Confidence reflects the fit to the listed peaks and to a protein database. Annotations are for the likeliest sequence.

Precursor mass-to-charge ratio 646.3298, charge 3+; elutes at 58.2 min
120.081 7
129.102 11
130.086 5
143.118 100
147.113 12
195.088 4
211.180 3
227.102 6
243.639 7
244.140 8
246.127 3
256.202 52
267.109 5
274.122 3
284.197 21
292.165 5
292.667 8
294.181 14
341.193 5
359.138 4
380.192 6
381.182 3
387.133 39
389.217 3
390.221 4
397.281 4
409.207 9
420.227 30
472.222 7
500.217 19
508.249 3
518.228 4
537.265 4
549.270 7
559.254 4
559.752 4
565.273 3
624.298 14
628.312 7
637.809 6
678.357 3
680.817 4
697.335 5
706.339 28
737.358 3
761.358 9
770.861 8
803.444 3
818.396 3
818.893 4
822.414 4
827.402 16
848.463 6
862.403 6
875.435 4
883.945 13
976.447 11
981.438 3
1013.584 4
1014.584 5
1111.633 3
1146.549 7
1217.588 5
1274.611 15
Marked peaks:
143.118 a1
256.202 a2
706.339 y13^2
284.197 b2
827.402 y15^2
1274.611 y12
294.181 y2
624.298 y5
883.945 y16^2
147.113 y1
129.102 y1-H2O
976.447 y8
761.358 y6
770.861 y14^2
1146.549 y10
120.081 imm F
848.463 b8
380.192 internal-LEH
637.809 y12^2
862.403 y7
267.109 internal-EH
130.086 y1-NH3
1217.588 y11
697.335 y13-H2O^2
875.435 y16-NH3^2
397.281 b3
195.088 internal-HG
822.414 b15^2
818.893 y15-NH3^2
537.265 y4
381.182 y6^2
818.396 y15-H2O^2
Suggested sequence: (+57.02)-ILLEHGAGINTHSNEFK
P(correct): 85%
PTMs: carbamidomethylation on the N-terminus; Chemical formula: C85H133N25O27; Monoisotopic mass: 1935.9803 Da; Intensity explained: 65%; Backbone bonds with an ion: 15 of 16; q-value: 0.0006; Protein: Ankyrin repeat domain-containing protein 17 isoform X1 (LOC113496677, A0A7E5VUF2); Organism: Trichoplusia ni; Residues whose order the peaks leave open: N14-E15

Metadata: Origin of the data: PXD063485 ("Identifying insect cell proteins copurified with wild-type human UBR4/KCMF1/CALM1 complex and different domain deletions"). The material is from Trichoplusia ni. Experimental condition: strain: High Five cells; material: purified recombinant human UBR4/KCMF1/CALM1 complex with copurified insect proteins; extract: HisTrap affinity and size-exclusion purification. The peptides result from digestion with trypsin. Acquired on Orbitrap Exploris 480 with HCD.